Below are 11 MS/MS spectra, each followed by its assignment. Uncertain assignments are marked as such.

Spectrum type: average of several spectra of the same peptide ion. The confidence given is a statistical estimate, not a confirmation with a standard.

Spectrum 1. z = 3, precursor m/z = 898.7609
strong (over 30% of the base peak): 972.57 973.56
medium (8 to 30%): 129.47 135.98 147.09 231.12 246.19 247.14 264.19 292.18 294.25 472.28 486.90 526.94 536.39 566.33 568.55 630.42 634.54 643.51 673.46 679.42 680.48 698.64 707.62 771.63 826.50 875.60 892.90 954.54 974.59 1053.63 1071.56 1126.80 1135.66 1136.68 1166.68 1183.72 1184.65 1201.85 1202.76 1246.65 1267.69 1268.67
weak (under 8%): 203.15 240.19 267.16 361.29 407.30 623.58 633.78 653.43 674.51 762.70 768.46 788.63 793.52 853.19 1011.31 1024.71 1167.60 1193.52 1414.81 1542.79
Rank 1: QYSIGVHESSLTEQYPSDHEIFK
Match confidence: very strong
Assigned peaks:
147.09 y1
294.25 y2
407.30 y3
536.39 y4
673.46 y5
788.63 y6
875.60 y7
972.57 y8
486.90 y8²⁺
1135.66 y9
568.55 y9²⁺
292.18 b2
1246.65 y10-NH3
361.29 b3-H2O
630.42 b6-H2O
768.46 b7-NH3
1414.81 b13-NH3
707.62 b13-H2O²⁺
1542.79 b14-NH3
771.63 b14-H2O²⁺
853.19 b15-H2O²⁺
264.19 a2
892.90 p-H2O³⁺
674.51 y5 13C
973.56 y8 13C
1136.68 y9 13C

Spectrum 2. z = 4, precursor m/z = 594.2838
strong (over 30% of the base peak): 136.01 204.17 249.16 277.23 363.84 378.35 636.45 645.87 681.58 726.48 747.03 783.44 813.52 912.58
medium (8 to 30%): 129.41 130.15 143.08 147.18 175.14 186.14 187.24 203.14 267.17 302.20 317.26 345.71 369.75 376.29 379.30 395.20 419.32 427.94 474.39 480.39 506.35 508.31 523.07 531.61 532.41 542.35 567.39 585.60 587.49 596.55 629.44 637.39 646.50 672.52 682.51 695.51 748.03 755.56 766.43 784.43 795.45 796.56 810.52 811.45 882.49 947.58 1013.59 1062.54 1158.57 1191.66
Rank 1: LQHEQFVMAVEDHDQSYLGK
Match confidence: very strong
Assigned peaks:
147.18 y1
204.17 y2
317.26 y3
480.39 y4
567.39 y5
695.51 y6
810.52 y7
947.58 y8
474.39 y8²⁺
1062.54 y9
1191.66 y10
596.55 y10²⁺
645.87 y11²⁺
681.58 y12²⁺
747.03 y13²⁺
796.56 y14²⁺
508.31 b4
636.45 b5
783.44 b6
882.49 b7
1013.59 b8
130.15 y1-NH3
186.14 y2-H2O
766.43 b6-NH3
531.61 y14³⁺ or y9²⁺
136.01 imm Y
637.39 b5 13C
784.43 b6 13C
811.45 y7 13C

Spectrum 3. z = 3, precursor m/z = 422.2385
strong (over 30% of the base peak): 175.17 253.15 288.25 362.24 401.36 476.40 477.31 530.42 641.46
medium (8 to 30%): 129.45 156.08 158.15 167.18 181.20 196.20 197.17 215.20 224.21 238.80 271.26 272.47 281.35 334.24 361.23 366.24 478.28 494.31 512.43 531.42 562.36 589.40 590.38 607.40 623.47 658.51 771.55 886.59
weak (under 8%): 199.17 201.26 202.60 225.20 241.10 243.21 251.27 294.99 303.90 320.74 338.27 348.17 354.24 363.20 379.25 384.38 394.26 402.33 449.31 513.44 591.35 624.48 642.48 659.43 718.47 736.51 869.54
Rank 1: QIHDLQELLR
Match confidence: very strong
Assigned peaks:
175.17 y1
288.25 y2
401.36 y3
201.26 y3²⁺
530.42 y4
658.51 y5
771.55 y6
886.59 y7
379.25 b3
494.31 b4
607.40 b5
158.15 y1-NH3
271.26 y2-NH3
384.38 y3-NH3
641.46 y5-NH3
320.74 y5-H2O²⁺
869.54 y7-NH3
224.21 b2-H2O
361.23 b3-H2O
362.24 b3-NH3
477.31 b4-NH3
589.40 b5-H2O
590.38 b5-NH3
718.47 b6-NH3
512.43 y8²⁺ or y4-H2O
363.20 b3-NH3 13C
402.33 y3 13C
478.28 b4-NH3 13C
531.42 y4 13C
591.35 b5-NH3 13C
642.48 y5-NH3 13C
659.43 y5 13C

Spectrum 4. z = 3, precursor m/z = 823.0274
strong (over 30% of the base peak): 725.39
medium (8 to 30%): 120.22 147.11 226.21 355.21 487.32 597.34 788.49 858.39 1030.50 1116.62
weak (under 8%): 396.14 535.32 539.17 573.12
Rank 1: MSGQEGSQVGQDFSGNAGDEELPK
Match confidence: weak
Assigned peaks:
147.11 y1
858.39 y8
1116.62 y11
226.21 y2-H2O
597.34 y5-H2O
573.12 b6-NH3
120.22 imm F

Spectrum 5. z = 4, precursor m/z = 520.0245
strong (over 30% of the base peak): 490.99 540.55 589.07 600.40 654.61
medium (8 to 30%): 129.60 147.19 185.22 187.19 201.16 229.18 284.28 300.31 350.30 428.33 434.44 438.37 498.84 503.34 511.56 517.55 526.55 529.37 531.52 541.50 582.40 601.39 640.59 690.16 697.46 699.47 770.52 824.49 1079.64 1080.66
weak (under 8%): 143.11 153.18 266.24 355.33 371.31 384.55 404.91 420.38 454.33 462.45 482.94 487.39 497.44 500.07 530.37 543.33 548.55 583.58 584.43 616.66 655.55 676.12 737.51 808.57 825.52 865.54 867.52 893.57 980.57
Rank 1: LVHHLHAN(+0.98)GVPMAVATGSHK
Match confidence: very strong
Assigned peaks:
147.19 y1
284.28 y2
371.31 y3
428.33 y4
529.37 y5
699.47 y7
770.52 y8
350.30 b3
487.39 b4
737.51 b6
808.57 b7
404.91 b7²⁺
462.45 b8²⁺
980.57 b9
490.99 b9²⁺
1079.64 b10
540.55 b10²⁺
589.07 b11²⁺
654.61 b12²⁺
690.16 b13²⁺
266.24 y2-H2O
185.22 a2
582.40 b5-H2O or y6-H2O
600.40 y6 or b5
530.37 y5 13C
1080.66 b10 13C

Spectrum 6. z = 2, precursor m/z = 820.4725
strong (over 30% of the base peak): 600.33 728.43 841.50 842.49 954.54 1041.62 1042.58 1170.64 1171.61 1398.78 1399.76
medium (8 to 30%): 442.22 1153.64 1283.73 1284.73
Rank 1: QIDLESILQLLAQR
Match confidence: very strong
Assigned peaks:
600.33 y5
728.43 y6
841.50 y7
954.54 y8
1041.62 y9
1170.64 y10
1283.73 y11
1398.78 y12
1153.64 b10
442.22 a4
842.49 y7 13C
1042.58 y9 13C
1171.61 y10 13C
1284.73 y11 13C
1399.76 y12 13C

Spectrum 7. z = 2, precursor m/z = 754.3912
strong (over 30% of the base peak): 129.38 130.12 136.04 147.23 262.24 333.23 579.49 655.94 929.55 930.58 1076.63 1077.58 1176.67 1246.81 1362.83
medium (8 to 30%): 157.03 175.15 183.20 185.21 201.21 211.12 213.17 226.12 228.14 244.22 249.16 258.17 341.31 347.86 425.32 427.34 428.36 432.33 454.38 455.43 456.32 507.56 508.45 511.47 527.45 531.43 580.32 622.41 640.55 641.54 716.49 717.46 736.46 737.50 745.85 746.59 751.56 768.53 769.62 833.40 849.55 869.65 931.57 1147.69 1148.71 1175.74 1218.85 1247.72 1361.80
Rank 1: RALLGESSDFVADK
Match confidence: very strong
Assigned peaks:
147.23 y1
262.24 y2
333.23 y3
432.33 y4
579.49 y5
228.14 b2
341.31 b3
454.38 b4
511.47 b5
640.55 b6
929.55 b9
1076.63 b10
1175.74 b11
1246.81 b12
1361.80 b13
244.22 y2-H2O
622.41 b6-H2O
1147.69 a11
930.58 b9 13C
1077.58 b10 13C
1247.72 b12 13C
1362.83 b13 13C

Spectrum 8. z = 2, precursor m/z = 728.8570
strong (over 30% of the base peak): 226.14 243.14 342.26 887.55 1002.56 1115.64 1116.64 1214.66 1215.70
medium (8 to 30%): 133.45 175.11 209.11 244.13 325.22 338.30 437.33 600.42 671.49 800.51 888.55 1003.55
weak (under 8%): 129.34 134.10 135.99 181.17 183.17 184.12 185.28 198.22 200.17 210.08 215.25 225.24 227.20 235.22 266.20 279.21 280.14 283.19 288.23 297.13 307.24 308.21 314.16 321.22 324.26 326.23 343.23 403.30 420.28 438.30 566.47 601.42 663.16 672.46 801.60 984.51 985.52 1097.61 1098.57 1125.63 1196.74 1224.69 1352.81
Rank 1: NQVLDSEAYVYR
Match confidence: very strong
Assigned peaks:
175.11 y1
338.30 y2
600.42 y4
671.49 y5
800.51 y6
887.55 y7
1002.56 y8
1115.64 y9
1214.66 y10
243.14 b2
342.26 b3
321.22 y2-NH3
420.28 y3-NH3
984.51 y8-H2O
985.52 y8-NH3
1097.61 y9-H2O
1196.74 y10-H2O
225.24 b2-H2O
226.14 b2-NH3
324.26 b3-H2O
325.22 b3-NH3
215.25 a2
437.33 y3 or b4-H2O
601.42 y4 13C
672.46 y5 13C
801.60 y6 13C
888.55 y7 13C
1116.64 y9 13C
1215.70 y10 13C

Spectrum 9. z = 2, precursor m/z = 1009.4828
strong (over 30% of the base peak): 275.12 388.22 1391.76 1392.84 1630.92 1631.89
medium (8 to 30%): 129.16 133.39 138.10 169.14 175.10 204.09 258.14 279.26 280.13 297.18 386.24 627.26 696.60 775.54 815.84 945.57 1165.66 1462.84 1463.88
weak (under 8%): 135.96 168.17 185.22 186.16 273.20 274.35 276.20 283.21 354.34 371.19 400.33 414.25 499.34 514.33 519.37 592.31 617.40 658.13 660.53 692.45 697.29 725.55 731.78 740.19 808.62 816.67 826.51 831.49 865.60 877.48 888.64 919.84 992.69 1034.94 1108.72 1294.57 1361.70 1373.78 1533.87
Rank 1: NC(+57.02)LPAAPEGYGLNAGC(+57.02)VVR
Match confidence: very strong
Assigned peaks:
175.10 y1
274.35 y2
775.54 y7
888.64 y8
945.57 y9
1108.72 y10
1165.66 y11
1294.57 y12
1391.76 y13
696.60 y13²⁺
1462.84 y14
1533.87 y15
1630.92 y16
815.84 y16²⁺
275.12 b2
388.22 b3
627.26 b6
1373.78 y13-H2O
258.14 b2-NH3
371.19 b3-NH3
1392.84 y13 13C
1463.88 y14 13C
1631.89 y16 13C

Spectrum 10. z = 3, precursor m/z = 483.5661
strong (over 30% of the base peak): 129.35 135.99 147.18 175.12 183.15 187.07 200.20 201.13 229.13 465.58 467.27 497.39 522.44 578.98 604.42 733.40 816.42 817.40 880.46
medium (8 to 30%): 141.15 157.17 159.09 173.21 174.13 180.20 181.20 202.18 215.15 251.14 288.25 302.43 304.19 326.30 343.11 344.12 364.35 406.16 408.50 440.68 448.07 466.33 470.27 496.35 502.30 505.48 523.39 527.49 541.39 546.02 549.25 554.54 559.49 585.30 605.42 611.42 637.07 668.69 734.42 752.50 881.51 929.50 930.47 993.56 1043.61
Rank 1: LDLNLM(+15.99)EHYER
Match confidence: very strong
Assigned peaks:
175.12 y1
304.19 y2
467.27 y3
604.42 y4
733.40 y5
880.46 y6
440.68 y6²⁺
993.56 y7
497.39 y7²⁺
554.54 y8²⁺
668.69 y10²⁺
229.13 b2
157.17 y1-H2O
201.13 a2
135.99 imm Y
605.42 y4 13C
734.42 y5 13C
881.51 y6 13C

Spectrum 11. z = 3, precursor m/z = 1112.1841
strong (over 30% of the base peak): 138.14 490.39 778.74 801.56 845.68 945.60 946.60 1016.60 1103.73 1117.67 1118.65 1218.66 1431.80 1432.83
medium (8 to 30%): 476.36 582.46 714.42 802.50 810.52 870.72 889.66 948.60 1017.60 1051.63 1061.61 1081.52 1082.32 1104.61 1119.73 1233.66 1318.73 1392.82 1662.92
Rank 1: RAAEGQ(+0.98)TSSGASEGNTNANVNVTGN(+0.98)GGLLDDISR
Match confidence: weak
Not ruled out: RAAEGQTSSGASEGN(+0.98)TNANVNVTGN(+0.98)GGLLDDISR (very weak); RAAEGQTSSGASEGNTN(+0.98)ANVNVTGN(+0.98)GGLLDDISR (very weak)
Assigned peaks (best match):
490.39 y4
945.60 y9
1117.67 y11
1218.66 y12
1431.80 y14
1051.63 y21²⁺
889.66 b9
1233.66 b13
810.52 b17²⁺
845.68 b18²⁺
870.72 y8-H2O
801.56 b17-H2O²⁺
1118.65 y11 13C
1432.83 y14 13C

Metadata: Taxonomy: Zea mays. Peptide fragmentation: HCD. Low-resolution MS/MS; allow 0.5 m/z on fragment masses.